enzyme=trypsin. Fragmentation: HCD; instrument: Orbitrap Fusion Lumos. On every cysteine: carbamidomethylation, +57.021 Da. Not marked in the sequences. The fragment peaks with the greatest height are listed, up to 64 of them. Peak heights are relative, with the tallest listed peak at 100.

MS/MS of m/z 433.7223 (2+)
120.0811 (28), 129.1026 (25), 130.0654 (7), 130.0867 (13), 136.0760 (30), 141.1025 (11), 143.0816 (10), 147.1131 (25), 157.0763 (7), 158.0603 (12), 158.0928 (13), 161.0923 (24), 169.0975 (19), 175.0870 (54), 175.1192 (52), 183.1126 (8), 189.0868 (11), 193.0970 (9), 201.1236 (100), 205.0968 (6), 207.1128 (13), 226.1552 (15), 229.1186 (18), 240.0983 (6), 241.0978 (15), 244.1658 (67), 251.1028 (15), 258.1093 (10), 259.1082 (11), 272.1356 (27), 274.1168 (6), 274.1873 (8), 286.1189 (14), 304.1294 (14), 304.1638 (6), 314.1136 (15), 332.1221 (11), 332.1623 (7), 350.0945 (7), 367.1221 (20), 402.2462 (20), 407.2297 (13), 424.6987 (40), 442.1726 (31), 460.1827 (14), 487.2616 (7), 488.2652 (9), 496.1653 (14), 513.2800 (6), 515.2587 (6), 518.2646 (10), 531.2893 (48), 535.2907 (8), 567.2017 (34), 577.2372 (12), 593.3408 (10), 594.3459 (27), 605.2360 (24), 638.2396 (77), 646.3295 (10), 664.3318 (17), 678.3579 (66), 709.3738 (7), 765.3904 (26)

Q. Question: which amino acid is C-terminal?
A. Residue: arginine (R).

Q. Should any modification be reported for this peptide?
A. No, there is none to report.

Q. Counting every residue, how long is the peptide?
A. A total of 7 residues.

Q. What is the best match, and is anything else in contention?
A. TSFEQVR
Confidence: 99%

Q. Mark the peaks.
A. 120.0811 F immonium, 158.0928 y1-NH3, 161.0923 a2, 175.1192 y1, 189.0868 b2, 274.1873 y2, 402.2462 y3, 513.2800 y4-H2O, 531.2893 y4, 678.3579 y5, 765.3904 y6

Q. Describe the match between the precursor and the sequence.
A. The expected m/z is 433.7220, making the error +0.8 ppm.

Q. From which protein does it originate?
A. Glutamate synthase (NADPH) GltB2 subunit (Moth_1179, Q2RJ96), residues 285 to 291 (shared; other genes: 2).

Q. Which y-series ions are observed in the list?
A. y1, y2, y3, y4, y5 and y6.

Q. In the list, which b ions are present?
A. b2.